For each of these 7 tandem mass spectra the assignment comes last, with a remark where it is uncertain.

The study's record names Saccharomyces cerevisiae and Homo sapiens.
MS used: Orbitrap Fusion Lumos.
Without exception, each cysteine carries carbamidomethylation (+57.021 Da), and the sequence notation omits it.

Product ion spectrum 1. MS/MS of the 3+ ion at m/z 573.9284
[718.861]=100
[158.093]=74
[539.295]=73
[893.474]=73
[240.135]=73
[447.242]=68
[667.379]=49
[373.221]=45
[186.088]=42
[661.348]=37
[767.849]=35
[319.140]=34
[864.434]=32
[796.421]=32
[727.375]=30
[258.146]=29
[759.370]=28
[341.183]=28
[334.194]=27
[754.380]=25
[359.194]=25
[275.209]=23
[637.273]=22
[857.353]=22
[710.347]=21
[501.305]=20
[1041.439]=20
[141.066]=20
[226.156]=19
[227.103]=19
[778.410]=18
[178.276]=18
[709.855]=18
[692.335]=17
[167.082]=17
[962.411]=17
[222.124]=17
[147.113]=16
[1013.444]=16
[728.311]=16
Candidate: NADSEIKHSTPS(ph)PTR (98%)
Modifications: phosphorylation on S12; Error: +0.5 ppm; Bond coverage: 4 of 14
Identified fragments:
158.09 → a2
186.09 → b2
319.14 → y5++
373.22 → y3
539.30 → y5-H3PO4
637.27 → y5
661.35 → y12-H3PO4++
718.86 → y13-H3PO4++
727.38 → y7-H3PO4
754.38 → y14-H3PO4++
767.85 → y13++
864.43 → y8-H3PO4
962.41 → y8

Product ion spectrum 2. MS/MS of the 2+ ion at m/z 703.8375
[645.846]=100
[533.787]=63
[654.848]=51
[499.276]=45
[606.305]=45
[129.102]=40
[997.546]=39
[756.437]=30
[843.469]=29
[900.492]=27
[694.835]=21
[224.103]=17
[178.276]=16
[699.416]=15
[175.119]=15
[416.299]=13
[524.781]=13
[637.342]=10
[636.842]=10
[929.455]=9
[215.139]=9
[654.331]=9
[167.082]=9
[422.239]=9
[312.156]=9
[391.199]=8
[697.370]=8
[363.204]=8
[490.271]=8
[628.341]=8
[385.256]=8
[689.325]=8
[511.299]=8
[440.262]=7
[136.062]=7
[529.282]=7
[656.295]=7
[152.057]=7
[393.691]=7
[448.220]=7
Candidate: EIS(ph)PGSGPGEIRK (99%)
Modifications: phosphorylation on S3; Error: +0.1 ppm; Bond coverage: 6 of 12
Identified fragments:
129.10 → y1-H2O
215.14 → a2
312.16 → b3-H3PO4
416.30 → y3
422.24 → y8++
490.27 → y10-H2O++
499.28 → y10++
533.79 → y11-H3PO4++
654.85 → p-H3PO4++
694.84 → p-H2O++
699.42 → y6
756.44 → y7
843.47 → y8
900.49 → y9
997.55 → y10

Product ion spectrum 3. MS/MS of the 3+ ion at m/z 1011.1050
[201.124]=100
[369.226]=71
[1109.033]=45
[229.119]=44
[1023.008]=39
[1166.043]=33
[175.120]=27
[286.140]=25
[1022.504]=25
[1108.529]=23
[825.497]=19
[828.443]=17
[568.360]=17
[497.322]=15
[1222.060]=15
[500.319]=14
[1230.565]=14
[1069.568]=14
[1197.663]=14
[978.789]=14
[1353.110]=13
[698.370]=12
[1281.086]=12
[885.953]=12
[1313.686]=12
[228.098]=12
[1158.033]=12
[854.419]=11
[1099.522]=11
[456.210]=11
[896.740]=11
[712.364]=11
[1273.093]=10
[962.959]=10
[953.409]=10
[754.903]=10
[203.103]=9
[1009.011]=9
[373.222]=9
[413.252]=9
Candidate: DLGSTEDGDGTDDFLT(ph)DKEDEKAKPPR (99%)
Modifications: phosphorylation on T16; Error: -1.6 ppm; Bond coverage: 9 of 26
Identified fragments:
175.12 → y1
201.12 → a2
229.12 → b2
286.14 → b3
369.23 → y3
413.25 → y7++
456.21 → b5-H2O
497.32 → y4
568.36 → y5
698.37 → y12-H3PO4++
754.90 → y13-H3PO4++
825.50 → y7
828.44 → y14-H3PO4++
885.95 → y15-H3PO4++
1022.50 → y18-H3PO4++
1023.01 → y18-H3PO4++ isotope
1069.57 → y9
1108.53 → y20-H3PO4++
1109.03 → y20-H3PO4++ isotope
1166.04 → y21-H3PO4++
1197.66 → y10
1230.57 → y22-H3PO4++
1281.09 → y23-H3PO4++
1353.11 → y25-H3PO4++

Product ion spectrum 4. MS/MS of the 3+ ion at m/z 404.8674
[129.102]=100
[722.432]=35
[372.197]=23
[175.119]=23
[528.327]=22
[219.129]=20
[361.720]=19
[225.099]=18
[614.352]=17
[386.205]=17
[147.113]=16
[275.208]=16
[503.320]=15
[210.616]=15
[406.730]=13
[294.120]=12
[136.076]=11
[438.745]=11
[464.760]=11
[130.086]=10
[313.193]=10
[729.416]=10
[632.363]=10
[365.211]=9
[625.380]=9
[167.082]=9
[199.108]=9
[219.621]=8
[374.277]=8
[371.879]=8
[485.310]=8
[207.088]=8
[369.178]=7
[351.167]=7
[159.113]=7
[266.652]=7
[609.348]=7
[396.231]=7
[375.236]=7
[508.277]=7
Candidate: KSST(ph)PEEVKK (80%); KSS(ph)TPEEVKK (15%); KS(ph)STPEEVKK (5%)
Localization is not certain.
Identified fragments (top candidate):
129.10 → y1-H2O
130.09 → y1-NH3
147.11 → y1
199.11 → b2-NH3
275.21 → y2
365.21 → y6++
374.28 → y3
386.21 → b4-H3PO4
406.73 → y7-H3PO4++
485.31 → y4-H2O
503.32 → y4
614.35 → y5-H2O
632.36 → y5
729.42 → y6

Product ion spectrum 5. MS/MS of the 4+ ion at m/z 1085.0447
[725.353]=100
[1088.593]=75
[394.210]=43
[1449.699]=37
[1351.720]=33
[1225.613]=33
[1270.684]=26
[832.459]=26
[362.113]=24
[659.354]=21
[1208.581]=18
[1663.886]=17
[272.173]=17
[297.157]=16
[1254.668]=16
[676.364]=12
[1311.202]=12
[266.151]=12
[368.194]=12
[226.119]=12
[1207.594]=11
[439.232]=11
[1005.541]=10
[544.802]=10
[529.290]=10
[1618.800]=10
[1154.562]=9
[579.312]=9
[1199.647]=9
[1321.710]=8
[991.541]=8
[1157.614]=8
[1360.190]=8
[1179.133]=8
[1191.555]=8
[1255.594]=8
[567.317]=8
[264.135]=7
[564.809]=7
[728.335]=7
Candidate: none found

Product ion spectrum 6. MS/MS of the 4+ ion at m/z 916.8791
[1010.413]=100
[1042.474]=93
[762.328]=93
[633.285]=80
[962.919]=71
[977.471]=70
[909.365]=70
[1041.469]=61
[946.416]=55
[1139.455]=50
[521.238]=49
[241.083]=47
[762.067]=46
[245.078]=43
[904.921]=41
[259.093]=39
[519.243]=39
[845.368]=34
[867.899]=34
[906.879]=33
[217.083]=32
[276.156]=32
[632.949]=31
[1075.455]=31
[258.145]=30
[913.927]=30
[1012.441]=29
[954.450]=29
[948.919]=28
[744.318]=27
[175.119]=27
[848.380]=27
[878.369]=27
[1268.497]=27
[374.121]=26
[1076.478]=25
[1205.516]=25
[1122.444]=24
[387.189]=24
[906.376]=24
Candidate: none found

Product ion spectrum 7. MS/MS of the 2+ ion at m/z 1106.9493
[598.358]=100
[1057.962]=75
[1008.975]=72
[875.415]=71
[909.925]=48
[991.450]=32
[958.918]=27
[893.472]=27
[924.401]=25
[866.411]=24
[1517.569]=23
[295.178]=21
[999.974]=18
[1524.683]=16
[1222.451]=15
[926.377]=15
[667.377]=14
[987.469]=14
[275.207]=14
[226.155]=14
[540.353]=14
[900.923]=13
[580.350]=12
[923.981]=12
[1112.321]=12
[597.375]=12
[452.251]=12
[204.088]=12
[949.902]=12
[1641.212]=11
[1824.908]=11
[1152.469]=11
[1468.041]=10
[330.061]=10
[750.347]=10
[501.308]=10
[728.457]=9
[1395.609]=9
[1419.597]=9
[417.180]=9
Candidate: TPS(ph)PKEEDEEPES(ph)PPEKK (75%); T(ph)PSPKEEDEEPES(ph)PPEKK (20%)
Localization is not certain.
Identified fragments (top candidate):
226.16 → int PK
275.21 → y2
452.25 → int PPEK
501.31 → y4
580.35 → y5-H2O
598.36 → y5
667.38 → y6-H3PO4
875.42 → y15-H3PO4++
893.47 → y8-H3PO4
924.40 → y15++
958.92 → y16-H3PO4++
991.45 → y8
1057.96 → p-H3PO4++
1222.45 → b10
1517.57 → b13-H3PO4
1524.68 → y13-H3PO4